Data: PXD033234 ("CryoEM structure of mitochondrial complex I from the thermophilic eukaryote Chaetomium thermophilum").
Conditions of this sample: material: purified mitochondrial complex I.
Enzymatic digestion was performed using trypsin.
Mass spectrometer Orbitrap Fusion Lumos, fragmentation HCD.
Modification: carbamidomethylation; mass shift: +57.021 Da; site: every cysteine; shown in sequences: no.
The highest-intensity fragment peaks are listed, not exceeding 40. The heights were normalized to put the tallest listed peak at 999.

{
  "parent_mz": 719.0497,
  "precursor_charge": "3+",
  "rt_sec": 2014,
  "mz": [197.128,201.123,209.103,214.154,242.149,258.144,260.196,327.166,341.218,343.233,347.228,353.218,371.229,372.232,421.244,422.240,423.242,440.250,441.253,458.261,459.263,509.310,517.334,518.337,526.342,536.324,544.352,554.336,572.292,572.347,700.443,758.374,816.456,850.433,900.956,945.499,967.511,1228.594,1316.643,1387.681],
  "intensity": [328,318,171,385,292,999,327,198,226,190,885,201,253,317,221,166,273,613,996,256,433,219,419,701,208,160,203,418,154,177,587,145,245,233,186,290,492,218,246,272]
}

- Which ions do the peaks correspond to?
  y4+ 517.334; y7+ 816.456; y8+ 945.499; y11+ 1316.643; y12+ 1387.681; y13++ 758.374; y15++ 850.433; y16++ 900.956; b2+ 242.149; y2-H2O+ 258.144; b5-H2O+ 509.310; a2+ 214.154; internal LKE-H2O 353.218; internal LKE 371.229

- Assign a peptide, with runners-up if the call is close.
  #1 QLLTALQADQQENANLKEK (99%)

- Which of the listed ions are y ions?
  y4, y7, y8, y11, y12, y13, y15 and y16.

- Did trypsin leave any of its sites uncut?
  Total missed: 1 (after K17).

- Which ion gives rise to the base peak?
  That peak, m/z 258.144, is y2-H2O+: the last 2 residues (EK), charge 1+ after loss of water.

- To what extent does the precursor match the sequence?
  Expected m/z 719.0500; deviation -0.4 ppm.